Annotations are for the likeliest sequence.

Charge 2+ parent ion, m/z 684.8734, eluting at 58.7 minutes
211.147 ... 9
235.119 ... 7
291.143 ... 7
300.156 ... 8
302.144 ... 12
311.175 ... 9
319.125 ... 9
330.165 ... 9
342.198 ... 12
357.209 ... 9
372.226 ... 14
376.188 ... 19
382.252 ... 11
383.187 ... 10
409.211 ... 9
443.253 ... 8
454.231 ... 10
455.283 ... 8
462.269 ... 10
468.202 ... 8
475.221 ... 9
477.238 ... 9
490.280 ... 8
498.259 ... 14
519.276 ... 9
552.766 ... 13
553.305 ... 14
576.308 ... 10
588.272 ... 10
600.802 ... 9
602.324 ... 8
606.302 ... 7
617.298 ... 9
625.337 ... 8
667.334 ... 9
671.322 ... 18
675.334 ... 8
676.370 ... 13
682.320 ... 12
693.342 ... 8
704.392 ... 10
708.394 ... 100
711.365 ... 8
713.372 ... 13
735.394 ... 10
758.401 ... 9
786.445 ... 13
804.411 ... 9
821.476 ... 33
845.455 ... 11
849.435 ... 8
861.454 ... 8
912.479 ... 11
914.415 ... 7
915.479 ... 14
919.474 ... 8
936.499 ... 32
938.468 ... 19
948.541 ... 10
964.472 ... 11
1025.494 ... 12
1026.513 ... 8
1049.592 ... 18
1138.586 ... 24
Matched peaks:
- y3+, 498.259
- y5+, 708.394
- y6+, 821.476
- y7+, 936.499
- y8+, 1049.592
- b7+, 758.401
- y7-NH3+, 919.474
- b3-H2O+, 302.144
- parent-NH3++, 676.370
- int. FLD, 376.188
Candidates:
#1 ATFLDLPLWHR: 0.99
Theoretical neutral mass: 1367.7350 Da | Error: -2.0 ppm | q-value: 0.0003 | Precursor neutral mass: 1367.732 Da | Order not fixed by the main ion series: A1-F3, W9-R11

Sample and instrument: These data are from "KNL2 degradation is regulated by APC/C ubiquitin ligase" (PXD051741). The analysed material came from Arabidopsis thaliana. Recorded for this sample: extract: IgG bead affinity purification, in-gel tryptic digest. The proteins underwent trypsin digestion. Run on maXis.